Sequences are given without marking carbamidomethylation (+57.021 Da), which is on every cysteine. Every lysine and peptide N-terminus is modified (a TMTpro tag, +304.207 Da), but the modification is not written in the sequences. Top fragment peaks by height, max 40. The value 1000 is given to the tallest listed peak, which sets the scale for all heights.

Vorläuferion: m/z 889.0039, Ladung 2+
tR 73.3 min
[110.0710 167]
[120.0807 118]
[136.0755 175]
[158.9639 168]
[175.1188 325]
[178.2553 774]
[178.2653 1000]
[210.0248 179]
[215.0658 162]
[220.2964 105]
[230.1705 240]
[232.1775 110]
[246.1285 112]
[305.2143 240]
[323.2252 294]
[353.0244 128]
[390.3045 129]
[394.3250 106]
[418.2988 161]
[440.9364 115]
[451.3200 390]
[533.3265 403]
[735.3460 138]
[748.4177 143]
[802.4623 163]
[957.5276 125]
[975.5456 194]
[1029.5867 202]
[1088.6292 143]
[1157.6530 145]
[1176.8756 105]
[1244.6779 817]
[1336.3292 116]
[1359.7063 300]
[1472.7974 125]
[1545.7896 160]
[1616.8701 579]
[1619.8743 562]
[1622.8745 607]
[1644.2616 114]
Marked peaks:
175.1188 y1
802.4623 y6
1029.5867 y8
1157.6530 y9
1244.6779 y10
1359.7063 y11
418.2988 b1
533.3265 b2
748.4177 b4
975.5456 b6
1088.6292 b7
957.5276 b6-H2O
390.3045 a1
305.2143 cleaved tag
Candidate sequences:
- LDSQQVLQLCLR (prob. 99%)
PTMs: only the fixed ones
Chemical formula: C70[13C]7H134N20[15N]2O23S
Calculated mass: 1775.9888 Da
Share of listed intensity explained: 34%
Bond coverage: 7 of 11
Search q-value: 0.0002
From protein: BLOC-1-related complex subunit 5 (Borcs5, Q9D920)
Position in protein: 84-95
Precursor neutral mass: 1775.993 Da
Order taken from the database: Q5-V6, Q8-L11

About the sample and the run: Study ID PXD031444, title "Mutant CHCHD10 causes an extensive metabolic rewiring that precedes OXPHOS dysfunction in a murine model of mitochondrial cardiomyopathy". In terms of species, the sample is from Mus musculus. Recorded for this sample: material: heart. Digestion was done with trypsin. How were the spectra acquired? On Orbitrap Fusion Lumos, using HCD.